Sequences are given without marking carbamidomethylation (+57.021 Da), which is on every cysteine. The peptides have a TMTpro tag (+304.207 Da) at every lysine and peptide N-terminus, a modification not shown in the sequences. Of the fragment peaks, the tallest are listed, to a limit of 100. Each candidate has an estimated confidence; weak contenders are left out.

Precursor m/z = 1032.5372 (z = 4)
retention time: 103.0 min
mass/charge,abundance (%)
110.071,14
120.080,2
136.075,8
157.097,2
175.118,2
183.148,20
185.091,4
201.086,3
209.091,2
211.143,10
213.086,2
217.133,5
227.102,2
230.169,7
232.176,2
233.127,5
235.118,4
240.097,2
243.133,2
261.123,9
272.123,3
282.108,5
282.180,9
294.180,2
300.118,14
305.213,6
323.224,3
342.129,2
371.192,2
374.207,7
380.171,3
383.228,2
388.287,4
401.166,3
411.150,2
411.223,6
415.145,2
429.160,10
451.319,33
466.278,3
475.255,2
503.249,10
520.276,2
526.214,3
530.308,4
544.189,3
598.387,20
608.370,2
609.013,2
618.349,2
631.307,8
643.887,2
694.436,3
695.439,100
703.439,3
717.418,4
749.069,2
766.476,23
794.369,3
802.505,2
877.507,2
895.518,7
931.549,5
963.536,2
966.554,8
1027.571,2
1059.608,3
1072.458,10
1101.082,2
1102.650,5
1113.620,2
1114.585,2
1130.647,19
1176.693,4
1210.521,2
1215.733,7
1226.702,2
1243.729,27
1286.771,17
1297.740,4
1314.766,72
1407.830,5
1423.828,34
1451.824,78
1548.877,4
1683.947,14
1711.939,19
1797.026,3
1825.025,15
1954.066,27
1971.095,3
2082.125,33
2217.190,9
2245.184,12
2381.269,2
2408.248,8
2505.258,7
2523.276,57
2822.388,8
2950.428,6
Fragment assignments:
451.319 y1 +K
598.387 y2 +F
695.439 y3 +P
766.476 y4 +A
895.518 y5 +E
966.554 y6 +A
1176.693 y8 +PI
703.439 b3 +RIE
802.505 b4 +V
931.549 b5 +E
466.278 b5^2+
1059.608 b6 +Q
530.308 b6^2+
1130.647 b7 +A
1243.729 b8 +L
1314.766 b9 +A
1451.824 b10 +H
1548.877 b11 +P
1711.939 b12 +Y
1825.025 b13 +L
609.013 b13^3+
1954.066 b14 +E
2082.125 b15 +Q
2245.184 b16 +Y
749.069 b16^3+
2408.248 b17 +Y
2523.276 b18 +D
2822.388 b21 +PSD
877.507 y5-H2O
1113.620 b7-NH3
1226.702 b8-NH3
1297.740 b9-NH3
1114.585 b16-NH3^2+
2505.258 b18-H2O
1102.650 a7
1215.733 a8
1286.771 a9
1423.828 a10
1683.947 a12
1797.026 a13
2217.190 a16
157.097 internal PS-CO
183.148 internal PI-CO
185.091 internal PS
201.086 internal AE
209.091 internal EP-H2O
211.143 internal PI
213.086 internal DP
227.102 internal EP
233.127 internal PY-CO
235.118 internal HP
243.133 internal IE
261.123 internal PY
272.123 internal AEA
282.108 internal DPS-H2O
282.180 internal PIA
300.118 internal DPS
342.129 internal DEP
371.192 internal LEQ
374.207 internal PYL
411.223 internal EPIA
415.145 internal DPSD
429.160 internal PSDE
503.249 internal PYLE
526.214 internal PSDEP
631.307 internal PYLEQ
794.369 internal PYLEQY
110.071 immonium H
120.080 immonium F
136.075 immonium Y
305.213 whole tag
Matches: {"RIEVEQALAHPYLEQYYDPSDEPIAEAPFK": 0.99}
Precursor error: +0.3 ppm; Share of listed intensity explained: 91%; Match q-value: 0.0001; Neutral mass: 4126.120 Da; Stretches of unproven order: R1-E3, P19-D21, P23-I24

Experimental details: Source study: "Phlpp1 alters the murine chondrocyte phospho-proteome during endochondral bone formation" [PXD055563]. The sample was taken from Mus musculus. For digestion, trypsin was used. Mass spectrometer used: Orbitrap Fusion Lumos.